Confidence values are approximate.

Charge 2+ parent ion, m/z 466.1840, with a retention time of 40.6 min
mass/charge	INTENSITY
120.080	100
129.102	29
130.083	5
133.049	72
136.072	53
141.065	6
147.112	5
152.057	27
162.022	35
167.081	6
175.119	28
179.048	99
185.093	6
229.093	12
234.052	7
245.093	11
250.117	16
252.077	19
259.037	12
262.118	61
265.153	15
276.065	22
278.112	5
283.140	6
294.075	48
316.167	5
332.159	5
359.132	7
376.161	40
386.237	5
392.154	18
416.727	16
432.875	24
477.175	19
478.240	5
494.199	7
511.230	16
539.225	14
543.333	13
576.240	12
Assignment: FNNYVDC[Carbamidomethyl]
P(correct): 0.98
Alternative assignments: none in contention
Molecular formula: C40H54N10O14S; Theoretical neutral mass: 930.3542 Da; Intensity explained: 51%; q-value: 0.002; Organism: Homo sapiens; Precursor neutral mass: 930.353 Da
Peak identities: 120.080: imm(F); 179.048: y1; 229.093: int NN; 245.093: b2-17; 250.117: int NY-28; 262.118: b2; 276.065: y2-18; 278.112: int NY; 294.075: y2; 359.132: b3-17; 376.161: b3; 392.154: int NNY; 511.230: a4; 539.225: b4

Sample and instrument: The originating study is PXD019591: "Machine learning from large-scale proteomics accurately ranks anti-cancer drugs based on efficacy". Material from Homo sapiens was analysed. The peptides result from digestion with trypsin. Run on Q Exactive Plus.